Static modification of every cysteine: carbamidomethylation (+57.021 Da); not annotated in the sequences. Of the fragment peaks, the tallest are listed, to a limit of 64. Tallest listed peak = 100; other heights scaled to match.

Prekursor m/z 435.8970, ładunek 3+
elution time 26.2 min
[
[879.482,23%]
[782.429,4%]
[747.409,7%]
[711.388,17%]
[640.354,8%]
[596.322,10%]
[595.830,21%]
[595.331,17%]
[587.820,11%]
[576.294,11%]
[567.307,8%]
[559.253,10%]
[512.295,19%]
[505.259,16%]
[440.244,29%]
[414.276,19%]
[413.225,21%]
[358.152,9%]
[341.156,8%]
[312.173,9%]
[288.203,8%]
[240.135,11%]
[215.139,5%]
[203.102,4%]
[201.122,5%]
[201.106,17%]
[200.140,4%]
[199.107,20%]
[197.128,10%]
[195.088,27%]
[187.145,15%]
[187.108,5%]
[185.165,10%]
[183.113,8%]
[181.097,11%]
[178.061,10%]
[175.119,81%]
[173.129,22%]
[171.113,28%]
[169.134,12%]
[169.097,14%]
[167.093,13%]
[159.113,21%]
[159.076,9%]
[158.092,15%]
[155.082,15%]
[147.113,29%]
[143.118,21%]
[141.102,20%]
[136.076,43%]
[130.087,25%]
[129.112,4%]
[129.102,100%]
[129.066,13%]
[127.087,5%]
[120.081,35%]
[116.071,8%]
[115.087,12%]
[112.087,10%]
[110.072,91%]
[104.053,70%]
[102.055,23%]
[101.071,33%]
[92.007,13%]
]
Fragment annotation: {"175.119": "y1+ +R", "413.225": "y3+ +TH", "512.295": "y4+ +V", "640.354": "y5+ +Q", "711.388": "y6+ +A", "782.429": "y7+ +A", "879.482": "y8+ +P", "440.244": "y8++", "587.820": "y11++ +PPT", "158.092": "y1-NH3+", "201.106": "a2+", "240.135": "int PAA", "101.071": "imm(Q)", "104.053": "imm(M)", "110.072": "imm(H)", "112.087": "imm(R-NH3)", "129.112": "imm(R)"}
Proposed peptide: MPPTPAAQVTHR
Estimated confidence: confident, 99%
Could also be: n/a
Calculated monoisotopic mass: 1304.6659 Da | Precursor mass error: +2.5 ppm | Protein: UAS domain-containing protein (PANT1444_LOCUS3942, A0A7S0HA08) | Residues: 101-112 | Species: Phaeocystis antarctica | Measured neutral mass: 1304.669 Da | Order not shown by the fragments: P2-T4, T10-H11

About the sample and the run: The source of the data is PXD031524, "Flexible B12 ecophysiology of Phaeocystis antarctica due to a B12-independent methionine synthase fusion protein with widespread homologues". In terms of species, the sample is from Phaeocystis antarctica. Digested with trypsin. Instrument of acquisition: Q Exactive.